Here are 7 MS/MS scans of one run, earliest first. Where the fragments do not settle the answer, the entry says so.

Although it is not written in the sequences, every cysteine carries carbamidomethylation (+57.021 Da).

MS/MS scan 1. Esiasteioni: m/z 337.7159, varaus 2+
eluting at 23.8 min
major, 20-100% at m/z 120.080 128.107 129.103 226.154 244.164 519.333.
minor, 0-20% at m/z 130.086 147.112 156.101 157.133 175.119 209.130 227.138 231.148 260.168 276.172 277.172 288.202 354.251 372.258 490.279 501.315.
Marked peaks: none
Best candidate: no confident match

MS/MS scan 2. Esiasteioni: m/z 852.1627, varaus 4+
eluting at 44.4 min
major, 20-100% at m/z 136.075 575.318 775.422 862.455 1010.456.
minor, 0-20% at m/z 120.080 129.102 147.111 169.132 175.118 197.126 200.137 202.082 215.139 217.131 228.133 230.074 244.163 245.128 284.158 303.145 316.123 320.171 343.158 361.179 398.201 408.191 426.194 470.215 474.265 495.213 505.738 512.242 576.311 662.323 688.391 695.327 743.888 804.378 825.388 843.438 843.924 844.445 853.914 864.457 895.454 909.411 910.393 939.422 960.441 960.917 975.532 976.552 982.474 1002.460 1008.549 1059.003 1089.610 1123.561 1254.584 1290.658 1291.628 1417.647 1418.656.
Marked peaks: none
Best candidate: unassigned

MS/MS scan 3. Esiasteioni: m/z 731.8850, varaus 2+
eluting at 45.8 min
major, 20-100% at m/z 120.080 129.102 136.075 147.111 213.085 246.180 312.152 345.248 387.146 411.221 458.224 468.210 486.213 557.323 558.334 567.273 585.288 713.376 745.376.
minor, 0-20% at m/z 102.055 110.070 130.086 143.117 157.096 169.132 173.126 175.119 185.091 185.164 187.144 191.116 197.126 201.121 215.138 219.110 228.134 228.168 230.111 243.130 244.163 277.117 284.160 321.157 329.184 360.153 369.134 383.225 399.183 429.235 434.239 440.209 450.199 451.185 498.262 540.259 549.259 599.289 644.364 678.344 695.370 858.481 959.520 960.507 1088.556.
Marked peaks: none
Best candidate: not identified

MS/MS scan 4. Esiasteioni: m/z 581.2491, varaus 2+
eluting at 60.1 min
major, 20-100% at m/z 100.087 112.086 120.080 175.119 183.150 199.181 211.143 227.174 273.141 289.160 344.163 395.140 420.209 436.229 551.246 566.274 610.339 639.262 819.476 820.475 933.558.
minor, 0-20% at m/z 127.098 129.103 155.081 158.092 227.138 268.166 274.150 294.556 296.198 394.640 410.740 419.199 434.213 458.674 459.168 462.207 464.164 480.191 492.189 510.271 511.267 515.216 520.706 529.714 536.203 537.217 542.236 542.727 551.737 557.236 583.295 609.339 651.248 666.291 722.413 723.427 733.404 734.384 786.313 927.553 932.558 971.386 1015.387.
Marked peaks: none
Best candidate: unassigned

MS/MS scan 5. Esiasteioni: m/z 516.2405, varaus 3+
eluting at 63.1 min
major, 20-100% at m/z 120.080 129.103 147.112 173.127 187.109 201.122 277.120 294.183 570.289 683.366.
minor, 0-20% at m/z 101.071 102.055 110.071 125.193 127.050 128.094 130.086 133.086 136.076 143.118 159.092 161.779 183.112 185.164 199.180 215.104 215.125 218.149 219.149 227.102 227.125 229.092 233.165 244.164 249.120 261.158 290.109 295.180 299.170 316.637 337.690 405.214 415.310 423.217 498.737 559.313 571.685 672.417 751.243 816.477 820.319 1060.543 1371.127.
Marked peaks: none
Best candidate: unknown

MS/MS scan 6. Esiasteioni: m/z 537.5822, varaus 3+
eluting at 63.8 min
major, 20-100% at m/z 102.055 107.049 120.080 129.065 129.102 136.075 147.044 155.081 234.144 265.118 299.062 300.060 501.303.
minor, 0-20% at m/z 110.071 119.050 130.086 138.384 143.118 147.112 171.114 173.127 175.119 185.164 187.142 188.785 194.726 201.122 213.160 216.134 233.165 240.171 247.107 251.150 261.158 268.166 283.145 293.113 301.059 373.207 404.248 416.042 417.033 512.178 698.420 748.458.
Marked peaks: none
Best candidate: no peptide assigned

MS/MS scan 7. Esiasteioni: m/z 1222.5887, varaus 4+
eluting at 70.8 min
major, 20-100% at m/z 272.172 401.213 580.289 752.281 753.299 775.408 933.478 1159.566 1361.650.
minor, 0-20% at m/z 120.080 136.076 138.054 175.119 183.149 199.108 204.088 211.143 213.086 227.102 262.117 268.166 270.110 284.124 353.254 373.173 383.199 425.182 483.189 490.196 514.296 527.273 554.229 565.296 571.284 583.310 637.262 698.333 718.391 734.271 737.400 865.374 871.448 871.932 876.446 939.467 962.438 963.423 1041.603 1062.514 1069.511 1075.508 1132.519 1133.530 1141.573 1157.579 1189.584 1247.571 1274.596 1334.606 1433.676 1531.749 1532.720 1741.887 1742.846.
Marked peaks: none
Best candidate: unidentified

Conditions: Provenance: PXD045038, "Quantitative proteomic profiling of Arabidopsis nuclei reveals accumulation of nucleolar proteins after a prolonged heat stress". This sample is of Arabidopsis thaliana origin. Sample conditions: strain: Col-0; material: seedling nuclei; time: 15-day-old seedlings; medium: MS medium with 1% sucrose; extract: nuclear protein extract. Protease: trypsin. Acquisition was done on Q Exactive Plus.